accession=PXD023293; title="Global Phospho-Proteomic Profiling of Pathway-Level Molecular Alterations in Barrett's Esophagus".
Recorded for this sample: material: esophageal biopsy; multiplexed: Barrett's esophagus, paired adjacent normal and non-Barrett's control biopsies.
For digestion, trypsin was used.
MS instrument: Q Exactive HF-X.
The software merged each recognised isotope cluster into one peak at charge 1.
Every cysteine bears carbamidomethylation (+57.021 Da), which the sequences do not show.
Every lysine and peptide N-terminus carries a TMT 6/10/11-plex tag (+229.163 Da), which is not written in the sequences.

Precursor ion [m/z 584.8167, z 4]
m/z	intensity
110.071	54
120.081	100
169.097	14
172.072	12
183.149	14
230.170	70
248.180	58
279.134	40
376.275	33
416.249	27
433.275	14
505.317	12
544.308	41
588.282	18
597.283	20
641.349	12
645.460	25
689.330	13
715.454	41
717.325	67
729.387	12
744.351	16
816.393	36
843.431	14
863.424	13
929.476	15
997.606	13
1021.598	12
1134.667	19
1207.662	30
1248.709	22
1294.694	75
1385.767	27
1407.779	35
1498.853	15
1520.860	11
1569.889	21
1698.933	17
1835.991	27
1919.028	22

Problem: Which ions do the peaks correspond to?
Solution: 376.275 is y1+, 645.460 is y3+, 1021.598 is y6+, 1207.662 is y8+, 1294.694 is y9+, 1407.779 is y10+, 1520.860 is y11+, 588.282 is b4+, 717.325 is b5+, 816.393 is b6+, 929.476 is b7+, 689.330 is a5+, 120.081 is imm. F, 230.170 is whole tag

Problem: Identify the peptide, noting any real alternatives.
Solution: DGGEEVLISGEFNDLRK
Chance of being right: 99%
Runners-up: nothing close

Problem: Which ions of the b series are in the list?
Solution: b4, b5, b6 and b7.

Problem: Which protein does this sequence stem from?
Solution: 2,4-dienoyl-CoA reductase [(3E)-enoyl-CoA-producing], mitochondrial (DECR1, Q16698), residues 300 to 316.

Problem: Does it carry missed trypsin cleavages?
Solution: missed=1; after R16.